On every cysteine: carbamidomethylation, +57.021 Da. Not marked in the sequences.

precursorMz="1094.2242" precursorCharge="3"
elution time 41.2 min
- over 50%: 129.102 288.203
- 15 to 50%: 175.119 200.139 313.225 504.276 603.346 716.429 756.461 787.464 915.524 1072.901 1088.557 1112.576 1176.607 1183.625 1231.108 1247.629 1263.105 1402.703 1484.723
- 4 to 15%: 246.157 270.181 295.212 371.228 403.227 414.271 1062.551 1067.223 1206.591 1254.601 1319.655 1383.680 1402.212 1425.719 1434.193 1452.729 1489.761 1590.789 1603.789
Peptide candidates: {"AKLTTQINTSSQEFKNNQANM[+15.9949]QALVTDLR": 0.99}
Modifications: oxidation on M21
Chemical formula: C137H230N42O49S
Calculated monoisotopic mass: 3279.6518 Da
Error: -0.3 ppm
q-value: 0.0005
Order not shown by the fragments: A1-K2, N8-E13, F14-K15, N17-Q18
Peaks accounted for:
288.203 y(2)
504.276 y(4)
200.139 b(2)
1263.105 y(22)++
603.346 y(5)
1088.557 parent-NH3+++
1402.703 b(13)
716.429 y(6)
1247.629 y(11)
313.225 b(3)
787.464 y(7)
175.119 y(1)
1176.607 y(10)
1231.108 y(22)-CH4SO++
756.461 b(7)
915.524 y(8)
1484.723 y(26)++
295.212 b(3)-H2O
1603.789 y(14)
1319.655 y(23)++
1489.761 y(13)
414.271 b(4)
1434.193 y(25)++
403.227 y(3)
1383.680 y(24)++
1062.551 y(9)
1254.601 y(22)-NH3++
1452.729 y(26)-CH4SO++

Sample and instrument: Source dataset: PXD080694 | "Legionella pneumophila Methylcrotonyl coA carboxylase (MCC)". Species in the dataset: Legionella pneumophila subsp. pneumophila and Legionella pneumophila subsp. pneumophila str. Philadelphia 1. The protease here was trypsin. The data come from Orbitrap Exploris 240.